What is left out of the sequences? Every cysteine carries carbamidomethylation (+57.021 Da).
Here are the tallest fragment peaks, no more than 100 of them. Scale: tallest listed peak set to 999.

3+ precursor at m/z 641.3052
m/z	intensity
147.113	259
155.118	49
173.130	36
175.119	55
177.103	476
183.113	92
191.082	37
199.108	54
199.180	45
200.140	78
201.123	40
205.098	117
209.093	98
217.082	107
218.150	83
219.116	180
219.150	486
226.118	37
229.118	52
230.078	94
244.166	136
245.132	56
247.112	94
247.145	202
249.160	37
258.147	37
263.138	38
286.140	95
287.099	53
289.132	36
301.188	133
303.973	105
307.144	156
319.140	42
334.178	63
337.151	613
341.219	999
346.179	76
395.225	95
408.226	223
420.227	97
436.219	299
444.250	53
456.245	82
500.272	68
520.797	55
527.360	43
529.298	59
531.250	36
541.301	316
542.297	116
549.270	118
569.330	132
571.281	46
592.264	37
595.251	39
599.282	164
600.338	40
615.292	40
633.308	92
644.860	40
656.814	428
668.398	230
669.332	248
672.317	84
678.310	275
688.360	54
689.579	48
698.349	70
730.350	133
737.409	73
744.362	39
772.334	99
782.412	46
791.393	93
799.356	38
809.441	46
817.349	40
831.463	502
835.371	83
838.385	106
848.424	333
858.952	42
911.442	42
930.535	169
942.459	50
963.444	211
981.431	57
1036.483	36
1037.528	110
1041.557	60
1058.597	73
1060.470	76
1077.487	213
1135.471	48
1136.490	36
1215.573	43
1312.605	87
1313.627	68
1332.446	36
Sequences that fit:
1) FVTDFPGSETYHPPEAK: 99%
Precursor mass error: +2.3 ppm
Explained intensity: 21%
Cleavages seen: 9 of 16
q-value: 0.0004
Order not fixed by the main ion series: F1-V2, T3-D4, G7-E9, T10-H12, P14-E15
Marked peaks: 147.113: y1 | 200.140: y2-18 | 201.123: y2-17 | 218.150: y2 | 219.150: a2 | 247.145: b2 | 444.250: y4 | 541.301: y5 | 599.282: y11-18^2 | 656.814: y12^2 | 730.350: y13^2 | 838.385: y15^2 | 942.459: y8 | 1215.573: y11 | 1312.605: y12

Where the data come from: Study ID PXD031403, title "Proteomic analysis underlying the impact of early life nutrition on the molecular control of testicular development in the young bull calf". This one is from Bos taurus. The sample: material: testes parenchyma. The protease used was trypsin. Measured on Q Exactive (HCD).